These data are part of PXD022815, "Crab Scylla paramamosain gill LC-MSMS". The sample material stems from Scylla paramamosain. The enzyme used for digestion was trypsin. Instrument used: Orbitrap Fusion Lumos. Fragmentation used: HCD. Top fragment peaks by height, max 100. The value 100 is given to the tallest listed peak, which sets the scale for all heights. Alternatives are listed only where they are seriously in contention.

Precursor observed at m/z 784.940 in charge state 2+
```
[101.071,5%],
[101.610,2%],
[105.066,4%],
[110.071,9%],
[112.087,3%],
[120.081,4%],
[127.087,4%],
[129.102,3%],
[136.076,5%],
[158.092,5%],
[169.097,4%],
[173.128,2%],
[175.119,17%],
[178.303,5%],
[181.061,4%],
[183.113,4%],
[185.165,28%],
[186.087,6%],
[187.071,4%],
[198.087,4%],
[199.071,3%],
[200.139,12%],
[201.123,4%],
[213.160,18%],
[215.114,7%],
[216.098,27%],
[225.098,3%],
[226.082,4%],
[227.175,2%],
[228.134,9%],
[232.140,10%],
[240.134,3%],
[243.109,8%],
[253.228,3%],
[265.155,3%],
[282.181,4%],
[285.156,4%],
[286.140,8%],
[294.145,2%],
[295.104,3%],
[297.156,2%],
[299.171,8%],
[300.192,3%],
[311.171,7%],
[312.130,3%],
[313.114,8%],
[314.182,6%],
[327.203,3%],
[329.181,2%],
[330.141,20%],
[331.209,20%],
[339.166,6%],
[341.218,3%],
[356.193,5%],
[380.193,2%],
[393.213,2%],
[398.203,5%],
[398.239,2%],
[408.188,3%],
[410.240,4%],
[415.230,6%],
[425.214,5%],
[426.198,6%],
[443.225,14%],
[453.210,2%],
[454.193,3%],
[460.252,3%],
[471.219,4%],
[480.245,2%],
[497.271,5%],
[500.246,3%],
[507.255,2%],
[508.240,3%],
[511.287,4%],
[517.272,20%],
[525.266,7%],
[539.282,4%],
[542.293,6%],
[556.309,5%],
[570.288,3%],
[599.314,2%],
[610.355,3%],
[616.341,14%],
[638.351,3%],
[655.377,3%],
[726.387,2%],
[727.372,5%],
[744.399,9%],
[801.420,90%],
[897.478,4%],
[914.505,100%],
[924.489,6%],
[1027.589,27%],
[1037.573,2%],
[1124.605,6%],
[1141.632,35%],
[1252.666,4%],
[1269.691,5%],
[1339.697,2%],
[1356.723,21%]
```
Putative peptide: VLSQNIIGQVGEVGR, probability 0.99
PTMs: none | Molecular formula: C67H117N21O22 | Explained intensity: 80% | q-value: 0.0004 | Protein: ATP synthase subunit gamma (O3P69_007972, A0AAW0T0H7) | Protein positions: 136-150 | Measured neutral mass: 1567.865 Da
Peak assignments: 914.51 -> y9, 801.42 -> y8, 1141.63 -> y11, 185.17 -> a2, 216.10 -> internal SQ, 1027.59 -> y10, 1356.72 -> y13, 517.27 -> y5, 330.14 -> internal SQN, 331.21 -> y3, 213.16 -> b2, 175.12 -> y1, 443.23 -> y4-NH3, 616.34 -> y6, 200.14 -> internal NI-CO, 232.14 -> y2, 744.40 -> y7, 228.13 -> internal NI, 243.11 -> internal QN, 299.17 -> internal IGQ, 286.14 -> internal VGE, 215.11 -> y2-NH3, 311.17 -> internal LSQ-H2O, 525.27 -> b5-NH3, 314.18 -> y3-NH3, 186.09 -> internal GQ, 1124.61 -> y11-NH3, 542.29 -> b5, 158.09 -> y1-NH3, 727.37 -> y7-NH3, 101.07 -> imm. Q, 1269.69 -> y12, 356.19 -> internal QNI, 1252.67 -> y12-NH3, 187.07 -> internal GE, 285.16 -> internal GQV, 201.12 -> internal LS, 897.48 -> y9-NH3, 282.18 -> b3-H2O, 183.11 -> internal LS-H2O, 410.24 -> b4-H2O, 198.09 -> internal SQ-H2O, 500.25 -> y5-NH3, 300.19 -> b3, 655.38 -> b6, 341.22 -> internal NII, 460.25 -> y4, 112.09 -> imm. R-NH3, 312.13 -> internal SQN-H2O, 638.35 -> b6-NH3, 1339.70 -> y13-NH3, 726.39 -> y7-H2O, 599.31 -> y6-NH3, 398.24 -> internal NIIG, 173.13 -> internal LS-CO, 329.18 -> internal LSQ, 227.18 -> internal II